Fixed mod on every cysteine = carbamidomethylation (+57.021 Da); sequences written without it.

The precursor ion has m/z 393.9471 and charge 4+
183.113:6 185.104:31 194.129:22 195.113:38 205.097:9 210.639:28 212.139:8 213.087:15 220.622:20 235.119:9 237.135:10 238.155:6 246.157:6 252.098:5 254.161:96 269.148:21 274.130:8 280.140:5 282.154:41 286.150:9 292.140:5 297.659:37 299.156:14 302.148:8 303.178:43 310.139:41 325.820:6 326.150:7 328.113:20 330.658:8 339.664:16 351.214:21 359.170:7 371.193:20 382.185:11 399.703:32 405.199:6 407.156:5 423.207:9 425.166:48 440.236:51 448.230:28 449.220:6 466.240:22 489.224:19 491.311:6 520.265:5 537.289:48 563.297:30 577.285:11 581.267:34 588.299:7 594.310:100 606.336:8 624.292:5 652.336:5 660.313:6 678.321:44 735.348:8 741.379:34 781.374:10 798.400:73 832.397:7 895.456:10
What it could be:
1. PRPPDDPGFGPHQR, confident
Modifications: none; Mass error: -0.0 ppm; Backbone bonds with an ion: 10 of 13; Protein: Disintegrin and metalloproteinase domain-containing protein 17 (ADAM17, P78536); Species: Homo sapiens; Residues the ladder does not order: P1-R2, P4-D5, Q13-R14
Ions assigned: 303.178 (y2+), 440.236 (y3+), 220.622 (y3++), 537.289 (y4+), 269.148 (y4++), 594.310 (y5+), 297.659 (y5++), 741.379 (y6+), 371.193 (y6++), 798.400 (y7+), 399.703 (y7++), 895.456 (y8+), 448.230 (y8++), 299.156 (y8+++), 660.313 (y12++), 254.161 (b2+), 351.214 (b3+), 563.297 (b5+), 282.154 (b5++), 678.321 (b6+), 339.664 (b6++), 832.397 (b8+), 286.150 (y2-NH3+), 423.207 (y3-NH3+), 520.265 (y4-NH3+), 577.285 (y5-NH3+), 781.374 (y7-NH3+), 237.135 (b2-NH3+), 330.658 (b6-H2O++), 195.113 (PP internal), 205.097 (GF internal), 213.087 (PD internal), 235.119 (PH internal), 292.140 (GPH internal), 302.148 (PGF internal), 310.139 (PPD internal), 328.113 (PDD internal), 359.170 (PGFG internal), 425.166 (PPDD internal), 466.240 (RPPD internal)

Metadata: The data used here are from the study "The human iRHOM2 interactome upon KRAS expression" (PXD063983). Sample from Homo sapiens. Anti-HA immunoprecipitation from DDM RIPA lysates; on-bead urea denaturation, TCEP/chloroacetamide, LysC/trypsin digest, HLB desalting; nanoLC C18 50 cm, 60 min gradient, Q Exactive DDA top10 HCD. Recorded for this sample: material: cells (anti-HA immunoprecipitate); genotype: HA-iRhom2 wild type; treatment: GFP control; medium: DMEM high glucose with 10% FBS; extract: anti-HA pull-down, on-bead tryptic digest. The protease here was trypsin. The instrument was Q Exactive, and the fragmentation method was HCD.